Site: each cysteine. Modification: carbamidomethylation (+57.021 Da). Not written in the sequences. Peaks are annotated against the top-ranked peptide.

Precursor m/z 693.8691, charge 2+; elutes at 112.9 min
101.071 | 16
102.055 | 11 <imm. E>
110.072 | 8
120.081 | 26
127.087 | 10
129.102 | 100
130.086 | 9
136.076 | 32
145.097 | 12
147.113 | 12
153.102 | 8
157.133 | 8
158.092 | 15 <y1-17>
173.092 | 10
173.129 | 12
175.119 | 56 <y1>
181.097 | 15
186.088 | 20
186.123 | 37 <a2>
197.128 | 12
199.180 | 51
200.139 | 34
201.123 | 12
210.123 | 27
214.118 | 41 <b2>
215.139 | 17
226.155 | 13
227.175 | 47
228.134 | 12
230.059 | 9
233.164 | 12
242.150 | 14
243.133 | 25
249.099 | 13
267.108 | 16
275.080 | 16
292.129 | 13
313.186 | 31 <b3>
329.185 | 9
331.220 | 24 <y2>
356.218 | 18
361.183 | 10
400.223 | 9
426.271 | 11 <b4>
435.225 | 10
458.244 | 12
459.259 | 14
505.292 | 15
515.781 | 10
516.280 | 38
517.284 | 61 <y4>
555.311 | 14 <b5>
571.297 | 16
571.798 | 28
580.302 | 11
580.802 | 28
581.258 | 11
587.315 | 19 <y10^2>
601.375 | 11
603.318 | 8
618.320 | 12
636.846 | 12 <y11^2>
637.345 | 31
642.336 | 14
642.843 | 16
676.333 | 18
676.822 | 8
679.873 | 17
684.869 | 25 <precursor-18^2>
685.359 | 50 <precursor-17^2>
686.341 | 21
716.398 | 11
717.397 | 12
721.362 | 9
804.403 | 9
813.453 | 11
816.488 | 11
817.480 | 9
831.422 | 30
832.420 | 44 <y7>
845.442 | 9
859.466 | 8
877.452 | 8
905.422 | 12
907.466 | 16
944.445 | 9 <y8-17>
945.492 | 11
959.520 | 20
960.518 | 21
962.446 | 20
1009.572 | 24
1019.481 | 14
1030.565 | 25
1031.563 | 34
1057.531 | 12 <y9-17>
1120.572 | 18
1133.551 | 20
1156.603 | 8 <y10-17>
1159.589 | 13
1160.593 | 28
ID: NVVLELSDGERR
Confidence in the match: almost certain, 99%
Lower-ranked matches: none close
PTMs: none
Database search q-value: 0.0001
Observed mass: 1385.724 Da
Apparently also in the isolation window: LLEAKDDALIER [z=2] - 227.18 (b2); 356.22 (b3); 716.40 (y6); 831.42 (y7); 959.52 (y8); 1159.59 (y10)

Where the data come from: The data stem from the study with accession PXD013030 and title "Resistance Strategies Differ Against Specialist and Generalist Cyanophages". Digest: trypsin. Acquisition details: instrument Q Exactive, fragmentation HCD.